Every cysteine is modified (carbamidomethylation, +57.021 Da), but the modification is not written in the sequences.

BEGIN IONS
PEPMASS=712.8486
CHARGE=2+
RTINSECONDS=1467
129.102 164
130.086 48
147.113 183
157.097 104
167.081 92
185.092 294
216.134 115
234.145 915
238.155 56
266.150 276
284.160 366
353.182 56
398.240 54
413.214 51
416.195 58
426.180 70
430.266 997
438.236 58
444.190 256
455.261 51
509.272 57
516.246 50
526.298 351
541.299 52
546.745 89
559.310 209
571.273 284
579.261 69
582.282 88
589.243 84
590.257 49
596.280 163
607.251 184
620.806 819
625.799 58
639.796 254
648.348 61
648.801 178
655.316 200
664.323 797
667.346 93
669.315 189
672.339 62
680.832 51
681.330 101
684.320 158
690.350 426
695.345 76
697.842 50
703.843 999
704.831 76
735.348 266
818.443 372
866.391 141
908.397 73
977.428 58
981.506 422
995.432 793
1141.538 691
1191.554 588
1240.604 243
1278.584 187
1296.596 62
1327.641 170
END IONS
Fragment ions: y1 (147.113) | y2 (234.145) | y4 (430.266) | y5 (559.310) | y6 (690.350) | y7 (818.443) | y8 (981.506) | y9 (1141.538) | y9^2+ (571.273) | y10 (1240.604) | y10^2+ (620.806) | y11 (1327.641) | y11^2+ (664.323) | b2 (185.092) | b3 (284.160) | b4 (444.190) | b5 (607.251) | b6 (735.348) | b7 (866.391) | b8 (995.432) | b9^2+ (546.745) | b10 (1191.554) | b10^2+ (596.280) | b11 (1278.584) | b11^2+ (639.796) | y1-18 (129.102) | y1-17 (130.086) | y2-18 (216.134) | y5-18 (541.299) | y6-18 (672.339) | y11-18^2+ (655.316) | b2-18 (167.081) | b3-18 (266.150) | b4-18 (426.180) | b5-18 (589.243) | b8-18 (977.428) | a2 (157.097) | a4 (416.195) | a5 (579.261) | parent-18^2+ (703.843)
Best hit: PSVCYKMEPVSK
Probability correct: 0.99
Other candidates: none
Monoisotopic mass: 1423.6840 Da
Backbone bonds with an ion: 11 of 11
Neutral mass: 1423.683 Da
Residues the ladder does not order: none

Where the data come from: Sample conditions: run type: standard. Ions fragmented via HCD. These are synthetic peptides, not a digest.